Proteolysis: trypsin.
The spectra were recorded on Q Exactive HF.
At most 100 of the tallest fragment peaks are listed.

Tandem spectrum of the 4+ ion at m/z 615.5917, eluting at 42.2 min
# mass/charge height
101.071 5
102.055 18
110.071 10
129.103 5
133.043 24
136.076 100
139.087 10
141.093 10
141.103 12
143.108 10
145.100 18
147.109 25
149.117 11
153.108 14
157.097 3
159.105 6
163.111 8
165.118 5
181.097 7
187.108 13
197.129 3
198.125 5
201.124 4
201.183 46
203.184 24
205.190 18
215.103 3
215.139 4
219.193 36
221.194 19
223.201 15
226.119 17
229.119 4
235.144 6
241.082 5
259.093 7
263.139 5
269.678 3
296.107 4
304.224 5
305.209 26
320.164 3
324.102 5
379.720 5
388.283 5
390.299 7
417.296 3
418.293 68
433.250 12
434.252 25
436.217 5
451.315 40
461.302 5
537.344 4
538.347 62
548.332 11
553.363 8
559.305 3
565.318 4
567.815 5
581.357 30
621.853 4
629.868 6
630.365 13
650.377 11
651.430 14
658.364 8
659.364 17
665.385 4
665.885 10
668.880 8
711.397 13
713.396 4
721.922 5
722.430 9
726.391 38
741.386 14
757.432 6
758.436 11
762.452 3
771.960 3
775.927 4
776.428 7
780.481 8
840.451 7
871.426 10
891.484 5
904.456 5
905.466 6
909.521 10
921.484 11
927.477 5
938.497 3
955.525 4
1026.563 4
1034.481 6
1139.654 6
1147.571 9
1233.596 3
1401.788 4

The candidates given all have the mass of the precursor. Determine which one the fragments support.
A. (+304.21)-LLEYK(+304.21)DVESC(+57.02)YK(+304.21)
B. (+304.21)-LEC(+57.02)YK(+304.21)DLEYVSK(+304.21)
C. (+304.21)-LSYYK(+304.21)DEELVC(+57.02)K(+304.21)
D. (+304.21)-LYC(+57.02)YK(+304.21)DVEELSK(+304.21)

D = (+304.21)-LYC(+57.02)YK(+304.21)DVEELSK(+304.21). The b and y ions that match come to 2 for A, 4 for B, 2 for C and 14 for D.

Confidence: 0.99
Fragment matches: {"Imm-E": 102.055, "Imm-C(cam)": 133.043, "Imm-Y": 136.076, "y2^2": 269.678, "cleaved tag": 305.209, "a1": 390.299, "b1": 418.293, "y1": 451.315, "y2": 538.347, "a2": 553.363, "b2": 581.357, "y3": 651.430, "b5^2": 668.880, "internal YK(+304.21)D": 711.397, "a3": 713.396, "b6^2": 726.391, "b3": 741.386, "y4-18": 762.452, "b7^2": 775.927, "b7^2 iso1": 776.428, "y4": 780.481, "b8^2": 840.451, "internal C(+57.02)YK(+304.21)D": 871.426, "b4": 904.456, "y5": 909.521}